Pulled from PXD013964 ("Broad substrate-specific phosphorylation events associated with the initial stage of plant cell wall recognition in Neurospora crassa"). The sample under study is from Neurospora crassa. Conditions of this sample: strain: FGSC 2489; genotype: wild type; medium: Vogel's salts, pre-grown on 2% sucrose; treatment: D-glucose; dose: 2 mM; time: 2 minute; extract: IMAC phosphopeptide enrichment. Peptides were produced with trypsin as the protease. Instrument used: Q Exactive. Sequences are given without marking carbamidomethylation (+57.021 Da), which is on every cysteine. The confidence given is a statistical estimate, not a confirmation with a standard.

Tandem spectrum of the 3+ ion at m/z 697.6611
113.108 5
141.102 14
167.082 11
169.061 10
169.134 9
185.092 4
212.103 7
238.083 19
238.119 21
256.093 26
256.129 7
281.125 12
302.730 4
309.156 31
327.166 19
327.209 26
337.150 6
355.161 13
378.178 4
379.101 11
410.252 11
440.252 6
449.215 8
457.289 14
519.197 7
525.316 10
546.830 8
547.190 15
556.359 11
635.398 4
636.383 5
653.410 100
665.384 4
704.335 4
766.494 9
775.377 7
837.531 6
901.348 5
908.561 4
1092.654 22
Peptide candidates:
- EGS(ph)VPNS(ph)PAPSAALPVGRPK	confident, 99%
PTMs: phosphorylation on S3 and phosphorylation on S7
Elemental formula: C84H141N25O33P2
Monoisotopic mass: 2089.9599 Da
Precursor error: +0.8 ppm
Explained intensity: 72%
Bonds covered: 7 of 19
Protein's organism: Neurospora crassa
Order taken from the database: E1-A9, P10-S11, G17-K20
Annotated peaks:
y(4) 457.289
y(5) 556.359
y(6) 653.410
y(6)++ 327.209
y(7) 766.494
y(8) 837.531
y(9) 908.561
y(11) 1092.654
y(11)++ 546.830
y(6)-NH3 636.383
y(14)-H3PO4++ 665.384
b(2)-H2O 169.061
b(3)-H3PO4 256.093
b(4)-H3PO4 355.161
b(9)-H3PO4 901.348
PS-H2O internal 167.082
PS internal 185.092
PN internal 212.103
APS-H2O internal 238.119
APS internal 256.129
APSA internal 327.166
PNS(ph) internal 379.101
PVGR internal 410.252
PSAAL internal 440.252
PNS(ph)PA internal 547.190